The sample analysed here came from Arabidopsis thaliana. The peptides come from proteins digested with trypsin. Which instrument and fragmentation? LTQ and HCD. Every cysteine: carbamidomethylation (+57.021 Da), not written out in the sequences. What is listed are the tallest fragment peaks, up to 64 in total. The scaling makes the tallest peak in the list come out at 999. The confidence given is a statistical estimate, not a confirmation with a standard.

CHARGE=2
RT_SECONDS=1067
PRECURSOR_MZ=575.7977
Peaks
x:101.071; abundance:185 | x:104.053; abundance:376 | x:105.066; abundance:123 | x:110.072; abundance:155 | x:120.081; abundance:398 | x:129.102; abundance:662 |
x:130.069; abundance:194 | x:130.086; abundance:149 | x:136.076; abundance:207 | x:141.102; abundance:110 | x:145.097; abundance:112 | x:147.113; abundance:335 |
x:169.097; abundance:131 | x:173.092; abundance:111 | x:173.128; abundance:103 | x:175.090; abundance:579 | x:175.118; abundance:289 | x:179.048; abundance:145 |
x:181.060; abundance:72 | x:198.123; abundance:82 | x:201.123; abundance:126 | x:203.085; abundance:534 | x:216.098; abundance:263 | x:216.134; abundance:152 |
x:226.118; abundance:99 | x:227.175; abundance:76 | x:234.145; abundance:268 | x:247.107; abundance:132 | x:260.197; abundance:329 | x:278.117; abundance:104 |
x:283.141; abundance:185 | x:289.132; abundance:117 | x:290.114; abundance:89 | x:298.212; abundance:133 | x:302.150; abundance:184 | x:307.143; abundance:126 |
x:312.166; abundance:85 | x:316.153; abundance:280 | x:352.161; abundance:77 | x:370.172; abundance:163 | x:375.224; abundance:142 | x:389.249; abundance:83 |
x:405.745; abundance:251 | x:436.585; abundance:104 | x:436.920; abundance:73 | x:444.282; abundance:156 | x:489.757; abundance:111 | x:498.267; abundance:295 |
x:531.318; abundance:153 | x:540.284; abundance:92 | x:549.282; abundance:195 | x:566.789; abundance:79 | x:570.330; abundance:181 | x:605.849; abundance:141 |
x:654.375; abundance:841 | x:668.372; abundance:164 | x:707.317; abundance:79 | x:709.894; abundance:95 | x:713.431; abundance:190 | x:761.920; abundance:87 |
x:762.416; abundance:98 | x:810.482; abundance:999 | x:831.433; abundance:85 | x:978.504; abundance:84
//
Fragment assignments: 110.072 [imm(H)], 120.081 [imm(F)], 129.102 [y1-H2O], 130.086 [y1-NH3], 136.076 [imm(Y)], 145.097 [a2], 147.113 [y1], 173.092 [b2], 216.134 [y2-H2O], 234.145 [y2], 302.150 [b3-H2O], 444.282 [y4], 489.757 [y8++], 531.318 [y5], 540.284 [y9++], 566.789 [p-H2O++], 668.372 [y6], 707.317 [b6], 831.433 [y7], 978.504 [y8]
Peptide matches:
  ATFYHSPISK [near certain, 99%]
Error: -0.9 ppm; Share of listed intensity explained: 29%; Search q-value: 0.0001; Residues the ladder does not order: P7-I8